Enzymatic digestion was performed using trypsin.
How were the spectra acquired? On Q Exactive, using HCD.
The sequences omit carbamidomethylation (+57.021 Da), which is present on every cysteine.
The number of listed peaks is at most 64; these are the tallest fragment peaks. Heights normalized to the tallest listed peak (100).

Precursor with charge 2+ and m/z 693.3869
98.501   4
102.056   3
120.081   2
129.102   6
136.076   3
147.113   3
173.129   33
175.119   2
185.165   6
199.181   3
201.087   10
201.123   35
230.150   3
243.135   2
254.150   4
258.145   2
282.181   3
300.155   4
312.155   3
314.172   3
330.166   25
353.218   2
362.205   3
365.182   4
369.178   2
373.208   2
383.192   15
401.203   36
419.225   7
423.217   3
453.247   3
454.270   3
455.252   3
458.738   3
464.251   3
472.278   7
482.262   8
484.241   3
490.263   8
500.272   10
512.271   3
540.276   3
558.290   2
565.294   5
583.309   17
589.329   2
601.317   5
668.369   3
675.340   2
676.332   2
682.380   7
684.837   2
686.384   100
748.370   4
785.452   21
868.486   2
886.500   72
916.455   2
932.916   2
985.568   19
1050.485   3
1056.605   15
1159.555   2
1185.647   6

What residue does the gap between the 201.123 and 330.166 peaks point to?
Gap 129.043: glutamate (E), residue mass 129.043.

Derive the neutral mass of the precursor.
Computed: 1384.759 Da. Method: (m/z − 1.00728) × 2.

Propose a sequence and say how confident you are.
1. SLEAVTVPVAGGASK - 0.99

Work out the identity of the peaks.
102.056 imm(E), 129.102 y1-H2O, 147.113 y1, 173.129 a2, 201.087 int EA, 201.123 b2, 243.135 int LE, 300.155 int EAV, 312.155 b3-H2O, 314.172 int LEA, 330.166 b3, 362.205 y4, 373.208 a4, 383.192 b4-H2O, 401.203 b4, 419.225 y5, 453.247 int PVAGGA, 472.278 a5, 482.262 b5-H2O, 490.263 y6, 500.272 b5, 583.309 b6-H2O, 589.329 y7, 601.317 b6, 668.369 y8-H2O, 682.380 b7-H2O, 686.384 y8, 785.452 y9, 868.486 y10-H2O, 886.500 y10, 985.568 y11, 1056.605 y12, 1185.647 y13

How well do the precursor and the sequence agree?
Error in ppm: +2.2 (calculated m/z 693.3854).